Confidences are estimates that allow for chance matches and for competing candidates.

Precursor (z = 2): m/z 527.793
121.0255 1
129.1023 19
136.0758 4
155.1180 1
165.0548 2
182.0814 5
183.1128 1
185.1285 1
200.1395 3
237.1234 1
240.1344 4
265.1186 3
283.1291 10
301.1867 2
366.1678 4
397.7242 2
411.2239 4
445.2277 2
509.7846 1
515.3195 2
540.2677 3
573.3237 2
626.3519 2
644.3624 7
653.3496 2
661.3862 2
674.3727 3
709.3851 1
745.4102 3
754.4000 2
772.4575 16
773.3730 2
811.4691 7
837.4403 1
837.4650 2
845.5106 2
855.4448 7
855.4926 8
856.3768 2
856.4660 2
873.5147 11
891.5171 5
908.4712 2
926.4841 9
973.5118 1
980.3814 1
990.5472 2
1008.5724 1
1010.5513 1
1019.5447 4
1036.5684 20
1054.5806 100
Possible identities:
1. KATTLEKTY, secure, 99%
Modifications: none
Protein's organism: Homo sapiens
Neutral mass: 1053.571 Da
Residues the ladder does not order: none
Peak annotations: y1 +Y 182.0814 | y2 +T 283.1291 | y3 +K 411.2239 | y4 +E 540.2677 | y5 +L 653.3496 | y6 +T 754.4000 | y7 +T 855.4448 | y8 +A 926.4841 | b2 +KA 200.1395 | b3 +T 301.1867 | b5 +TL 515.3195 | b6 +E 644.3624 | b7 +K 772.4575 | y2-H2O 265.1186 | y7-H2O 837.4403 | y8-H2O 908.4712 | b2-NH3 183.1128 | b6-H2O 626.3519 | b8-H2O 855.4926 | p 1054.5806 | internal TTLE 445.2277 | immonium Y 136.0758

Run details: The origin of the sample is Homo sapiens. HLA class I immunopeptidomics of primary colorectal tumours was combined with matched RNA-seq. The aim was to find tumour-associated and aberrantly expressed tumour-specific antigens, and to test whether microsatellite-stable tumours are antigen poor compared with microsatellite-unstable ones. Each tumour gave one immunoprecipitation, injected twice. Recorded for this sample: material: primary tumor tissue (colon); clinical group: colorectal adenocarcinoma; extract: HLA class I peptides (W6/32 immunoprecipitation). Digestion: none; peptides measured without protease treatment. Spectra from Orbitrap Ascend.